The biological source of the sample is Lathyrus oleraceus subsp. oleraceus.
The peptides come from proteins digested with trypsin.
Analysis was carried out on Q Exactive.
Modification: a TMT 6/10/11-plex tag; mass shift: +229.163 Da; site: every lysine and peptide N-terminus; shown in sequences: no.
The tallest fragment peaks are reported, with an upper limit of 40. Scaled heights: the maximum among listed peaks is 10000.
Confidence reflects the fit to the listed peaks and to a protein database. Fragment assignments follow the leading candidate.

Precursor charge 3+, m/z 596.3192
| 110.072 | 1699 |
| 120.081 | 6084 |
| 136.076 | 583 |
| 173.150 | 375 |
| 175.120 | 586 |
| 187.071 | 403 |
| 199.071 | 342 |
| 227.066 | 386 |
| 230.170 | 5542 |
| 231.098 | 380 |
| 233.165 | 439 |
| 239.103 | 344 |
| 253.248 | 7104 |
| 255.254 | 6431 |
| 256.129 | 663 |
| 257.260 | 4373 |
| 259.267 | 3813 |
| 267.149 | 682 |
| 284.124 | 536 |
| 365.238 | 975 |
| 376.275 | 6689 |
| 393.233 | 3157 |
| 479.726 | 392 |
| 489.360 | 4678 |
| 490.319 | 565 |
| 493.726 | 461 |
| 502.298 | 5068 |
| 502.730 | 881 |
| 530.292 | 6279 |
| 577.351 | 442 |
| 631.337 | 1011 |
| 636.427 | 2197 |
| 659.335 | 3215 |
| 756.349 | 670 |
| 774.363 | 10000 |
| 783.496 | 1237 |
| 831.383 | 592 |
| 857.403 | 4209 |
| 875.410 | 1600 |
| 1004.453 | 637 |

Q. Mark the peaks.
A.
774.363 b4
376.275 y1
530.292 b2
120.081 Imm-F
230.170 cleaved tag
502.298 a2
489.360 y2
857.403 b5-H2O
659.335 b3
393.233 b1
636.427 y3
110.072 Imm-H
875.410 b5
783.496 y4
631.337 a3
365.238 a1
502.730 b6 2+
756.349 b4-H2O
1004.453 b6
136.076 Imm-Y
493.726 b6-H2O 2+
231.098 int. TE

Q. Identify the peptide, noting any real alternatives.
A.
- YHEDTEFFIK	confident

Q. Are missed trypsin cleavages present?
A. No missed sites.

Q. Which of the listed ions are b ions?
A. b1, b2, b3, b4, b5 and b6.

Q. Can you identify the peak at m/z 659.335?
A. Peak at m/z 659.335, assigned b3: the first 3 residues (YHE), charge 1+.

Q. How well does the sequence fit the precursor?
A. Since the calculated m/z is 596.3187, the error works out to +0.8 ppm.